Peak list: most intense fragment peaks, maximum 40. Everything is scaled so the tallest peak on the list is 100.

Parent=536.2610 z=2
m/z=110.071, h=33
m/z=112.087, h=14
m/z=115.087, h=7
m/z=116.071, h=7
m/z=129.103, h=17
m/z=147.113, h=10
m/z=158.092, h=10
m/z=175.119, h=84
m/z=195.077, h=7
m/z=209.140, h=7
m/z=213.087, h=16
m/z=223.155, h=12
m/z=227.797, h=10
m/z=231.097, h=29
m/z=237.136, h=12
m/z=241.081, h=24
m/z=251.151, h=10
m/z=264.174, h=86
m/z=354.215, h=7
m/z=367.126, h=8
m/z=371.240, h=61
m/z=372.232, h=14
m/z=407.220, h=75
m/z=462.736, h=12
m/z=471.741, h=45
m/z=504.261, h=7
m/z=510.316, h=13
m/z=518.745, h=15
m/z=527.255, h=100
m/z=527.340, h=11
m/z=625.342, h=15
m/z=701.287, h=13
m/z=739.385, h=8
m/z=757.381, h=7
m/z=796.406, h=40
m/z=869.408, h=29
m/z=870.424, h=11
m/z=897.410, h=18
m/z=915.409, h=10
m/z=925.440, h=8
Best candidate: EEGNDRPVR (very high)
Molecular formula: C42H70N16O17
Monoisotopic mass: 1070.5105 Da
Share of listed intensity explained: 75%
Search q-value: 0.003
Organism: Mus musculus
Neutral mass: 1070.507 Da
Peak identities:
y1 175.119
y3 371.240
y4 527.340
y4²⁺ 264.174
y7²⁺ 407.220
y8²⁺ 471.741
b6 701.287
b8 897.410
y1-NH3 158.092
y3-NH3 354.215
y4-NH3 510.316
y5-NH3 625.342
y6-NH3 739.385
y7-NH3 796.406
y8-H2O²⁺ 462.736
b2-H2O 241.081
a2 231.097
a8 869.408
precursor-H2O²⁺ 527.255
imm. R-NH3 112.087

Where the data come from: The sample comes from Mus musculus. Digested with trypsin. The peptide ions were fragmented by HCD; the mass spectrometer was Orbitrap Exploris 480.